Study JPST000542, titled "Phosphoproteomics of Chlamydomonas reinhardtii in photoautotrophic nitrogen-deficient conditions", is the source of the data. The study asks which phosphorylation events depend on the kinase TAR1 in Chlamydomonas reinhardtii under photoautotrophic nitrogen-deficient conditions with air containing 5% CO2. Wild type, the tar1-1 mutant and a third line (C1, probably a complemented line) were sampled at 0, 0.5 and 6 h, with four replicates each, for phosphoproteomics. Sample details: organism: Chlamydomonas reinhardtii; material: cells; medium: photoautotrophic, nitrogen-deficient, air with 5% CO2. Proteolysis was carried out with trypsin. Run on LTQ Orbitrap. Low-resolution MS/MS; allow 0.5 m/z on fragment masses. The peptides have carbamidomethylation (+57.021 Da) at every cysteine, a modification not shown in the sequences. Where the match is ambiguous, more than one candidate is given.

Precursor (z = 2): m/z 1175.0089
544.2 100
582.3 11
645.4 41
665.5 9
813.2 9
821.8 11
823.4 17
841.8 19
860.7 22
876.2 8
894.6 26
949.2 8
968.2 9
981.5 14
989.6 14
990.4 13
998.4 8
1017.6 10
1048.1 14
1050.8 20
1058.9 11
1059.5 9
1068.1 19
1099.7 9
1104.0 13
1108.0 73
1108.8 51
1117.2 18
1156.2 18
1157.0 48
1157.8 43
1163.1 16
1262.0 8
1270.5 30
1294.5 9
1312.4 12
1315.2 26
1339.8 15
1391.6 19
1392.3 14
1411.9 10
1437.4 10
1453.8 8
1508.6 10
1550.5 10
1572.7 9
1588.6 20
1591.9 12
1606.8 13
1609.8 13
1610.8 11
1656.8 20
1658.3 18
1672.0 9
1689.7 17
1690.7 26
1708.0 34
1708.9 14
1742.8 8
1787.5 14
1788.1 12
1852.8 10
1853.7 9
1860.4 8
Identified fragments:
544.2 → y6
645.4 → y7 +T
860.7 → y10 +GGT
989.6 → y11 +E
1270.5 → y14 +GGS(+79.97)
1437.4 → y15 +S(+79.97)
1508.6 → y16 +A
582.3 → b7
841.8 → b10 +TSA
1339.8 → y15-H3PO4
1048.1 → y24-H3PO4^2
665.5 → b8-H2O
823.4 → b10-H2O
894.6 → b11-H2O
981.5 → b12-H3PO4
1391.6 → b16-H3PO4
1606.8 → b19-H3PO4
1708.0 → b20-H3PO4
1708.9 → b20-H3PO4+i
Rank 1: GVAALGLTSAAS(+79.97)GGS(+79.97)EGGTTPGGGTR [0.85]
Mass error: -0.6 ppm; Explained intensity: 37%; Precursor neutral mass: 2348.003 Da